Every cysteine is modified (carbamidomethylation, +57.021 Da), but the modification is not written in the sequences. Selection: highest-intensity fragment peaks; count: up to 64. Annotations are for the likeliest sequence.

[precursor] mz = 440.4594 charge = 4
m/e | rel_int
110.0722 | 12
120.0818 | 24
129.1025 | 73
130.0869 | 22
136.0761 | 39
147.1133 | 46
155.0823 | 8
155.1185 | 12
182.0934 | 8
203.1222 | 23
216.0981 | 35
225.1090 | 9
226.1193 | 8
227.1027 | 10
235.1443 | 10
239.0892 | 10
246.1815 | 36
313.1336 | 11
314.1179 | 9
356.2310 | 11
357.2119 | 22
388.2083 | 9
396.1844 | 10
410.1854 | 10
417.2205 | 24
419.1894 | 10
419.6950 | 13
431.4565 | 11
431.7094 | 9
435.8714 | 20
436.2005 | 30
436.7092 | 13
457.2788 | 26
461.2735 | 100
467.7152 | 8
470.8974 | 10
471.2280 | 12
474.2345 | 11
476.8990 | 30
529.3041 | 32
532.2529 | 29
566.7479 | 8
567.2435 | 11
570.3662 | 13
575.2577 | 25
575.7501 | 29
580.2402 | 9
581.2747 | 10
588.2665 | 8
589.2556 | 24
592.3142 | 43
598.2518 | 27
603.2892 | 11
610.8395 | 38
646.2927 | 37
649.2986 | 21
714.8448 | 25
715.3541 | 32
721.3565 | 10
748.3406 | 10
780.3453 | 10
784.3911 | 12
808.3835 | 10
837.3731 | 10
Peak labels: y1 = 147.11; y2 = 246.18; y4 = 461.27; y5 = 592.31; y6 = 721.36; y7 = 808.38; y12^2 = 714.84; y12^3 = 476.90; y1-18 = 129.10; y1-17 = 130.09; y3-18 = 356.23; y3-17 = 357.21; y7-17^2 = 396.18; b2-18 = 182.09; b3-18 = 313.13; b3-17 = 314.12; b4-18 = 410.19; b10-18^2 = 575.26; b10-17^2 = 575.75; p-17^4 = 436.20; immonium H = 110.07
Top candidate: QAMPEKHESEMSQVK
ID confidence: almost certain
Monoisotopic mass: 1757.8077 Da
Mass error: +0.5 ppm
Intensity explained: 44%
Bonds covered: 7 of 14
Organism: Homo sapiens
Neutral mass: 1757.808 Da
Residues the ladder does not order: Q1-M3, P4-E8, S12-Q13

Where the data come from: Sampled organism(s): Homo sapiens. Digest: trypsin. Ions fragmented via HCD.